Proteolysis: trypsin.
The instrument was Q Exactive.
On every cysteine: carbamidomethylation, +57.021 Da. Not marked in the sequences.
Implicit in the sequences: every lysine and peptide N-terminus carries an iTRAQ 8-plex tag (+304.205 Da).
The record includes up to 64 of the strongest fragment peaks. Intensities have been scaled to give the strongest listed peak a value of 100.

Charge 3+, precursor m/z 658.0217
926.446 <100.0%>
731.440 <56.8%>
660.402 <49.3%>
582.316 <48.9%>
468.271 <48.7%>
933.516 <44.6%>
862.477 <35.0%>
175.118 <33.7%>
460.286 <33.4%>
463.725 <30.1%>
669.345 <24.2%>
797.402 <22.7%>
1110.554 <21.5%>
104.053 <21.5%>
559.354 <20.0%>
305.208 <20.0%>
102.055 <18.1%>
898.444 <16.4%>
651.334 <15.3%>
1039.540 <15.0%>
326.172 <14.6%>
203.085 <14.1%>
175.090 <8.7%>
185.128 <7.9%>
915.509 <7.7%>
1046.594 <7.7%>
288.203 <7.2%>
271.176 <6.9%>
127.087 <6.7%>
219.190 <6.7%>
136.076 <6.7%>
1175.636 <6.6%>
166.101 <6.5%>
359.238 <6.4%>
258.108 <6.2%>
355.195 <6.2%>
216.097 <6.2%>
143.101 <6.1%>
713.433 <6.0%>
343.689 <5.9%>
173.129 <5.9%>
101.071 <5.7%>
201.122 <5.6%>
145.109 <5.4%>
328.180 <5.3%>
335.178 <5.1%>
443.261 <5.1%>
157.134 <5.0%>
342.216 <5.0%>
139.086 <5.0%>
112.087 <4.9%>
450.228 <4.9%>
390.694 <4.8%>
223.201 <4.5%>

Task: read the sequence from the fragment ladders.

The neutral mass is 1971.043 Da for the 3+ precursor at m/z 658.0217.

y series (read from the C-terminus; start 19.018, water plus a proton):
y1 175.118: +156.100 = R
y2 288.203: +113.085 = L/I
y3 359.238: +71.035 = A
y4 460.286: +101.048 = T
y5 559.354: +99.068 = V
y6 660.402: +101.048 = T
y7 731.440: +71.038 = A
y8 862.477: +131.037 = M
y9 933.516: +71.039 = A
y10 1046.594: +113.078 = L/I
y11 1175.636: +129.042 = E
Going from the last y ion to the whole peptide (MH+): 796.41 = a stretch of undetermined residues

b series, read from the N-terminus, beginning at a proton (1.007):
b1 468.271: +467.264 = Y with the terminal +304.21
b2 582.316: +114.045 = N
b3 669.345: +87.029 = S
b4 797.402: +128.057 = Q
b5 926.446: +129.044 = E
b6 1039.540: +113.094 = L/I

The peptide assignment is YNSQEIAMATVTALR, for which the calculated mass is 1971.040 Da. These steps cannot tell L from I.

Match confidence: 99%
Annotation:
imm. Q 101.07
imm. E 102.06
imm. M 104.05
imm. R-NH3 112.09
imm. Y 136.08
internal IA-CO 157.13
internal TV-CO 173.13
internal AM-CO 175.09
y1 175.12
internal IA 185.13
internal TV 201.12
internal AM 203.09
internal SQ 216.10
internal QE 258.11
y2-NH3 271.18
y2 288.20
y3-NH3 342.22
y3 359.24
y4-NH3 443.26
y4 460.29
b1 468.27
y5 559.35
b2 582.32
b3-H2O 651.33
y6 660.40
b3 669.35
y7-H2O 713.43
y7 731.44
b4 797.40
y8 862.48
y9-H2O 915.51
b5 926.45
y9 933.52
b6 1039.54
y10 1046.59
b7 1110.55
y11 1175.64